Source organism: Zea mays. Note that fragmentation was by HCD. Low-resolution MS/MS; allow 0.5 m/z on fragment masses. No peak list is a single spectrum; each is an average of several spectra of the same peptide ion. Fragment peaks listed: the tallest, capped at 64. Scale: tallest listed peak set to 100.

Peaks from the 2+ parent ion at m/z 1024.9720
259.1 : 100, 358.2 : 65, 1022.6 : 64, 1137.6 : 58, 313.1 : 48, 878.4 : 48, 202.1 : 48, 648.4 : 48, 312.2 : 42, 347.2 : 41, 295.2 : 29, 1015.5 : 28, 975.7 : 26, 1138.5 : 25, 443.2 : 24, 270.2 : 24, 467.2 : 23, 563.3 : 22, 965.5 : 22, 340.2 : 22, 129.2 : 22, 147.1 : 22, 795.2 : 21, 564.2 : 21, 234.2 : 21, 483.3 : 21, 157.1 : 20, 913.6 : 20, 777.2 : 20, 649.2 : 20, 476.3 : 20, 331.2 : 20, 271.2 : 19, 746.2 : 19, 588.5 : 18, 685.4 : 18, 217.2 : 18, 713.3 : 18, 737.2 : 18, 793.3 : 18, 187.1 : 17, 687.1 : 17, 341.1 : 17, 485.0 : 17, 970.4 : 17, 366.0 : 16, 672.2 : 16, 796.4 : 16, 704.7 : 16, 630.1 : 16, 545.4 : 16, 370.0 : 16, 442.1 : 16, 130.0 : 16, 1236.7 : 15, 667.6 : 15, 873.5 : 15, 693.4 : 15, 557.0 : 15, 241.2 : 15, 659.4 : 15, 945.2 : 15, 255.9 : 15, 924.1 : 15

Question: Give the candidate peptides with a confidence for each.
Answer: SNGVINGGNVDGSGEESELSK 99%

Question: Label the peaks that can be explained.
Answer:
| m/z | ion |
|---|---|
| 129.2 | y1-18 |
| 147.1 | y1 |
| 202.1 | b2 |
| 217.2 | y2-17 |
| 234.2 | y2 |
| 241.2 | b3-18 |
| 259.1 | b3 |
| 340.2 | b4-18 |
| 347.2 | y3 |
| 358.2 | b4 |
| 443.2 | a5 |
| 476.3 | y4 |
| 563.3 | y5 |
| 878.4 | y8 |
| 965.5 | y9 |
| 1022.6 | y10 |
| 1137.6 | y11 |
| 1138.5 | y11 iso1 |
| 1236.7 | y12 |

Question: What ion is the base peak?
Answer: m/z 259.1 is b3: the first 3 residues (SNG), charge 1+.

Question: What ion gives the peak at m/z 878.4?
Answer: m/z 878.4: y8, the last 8 residues (GEESELSK), charge 1+.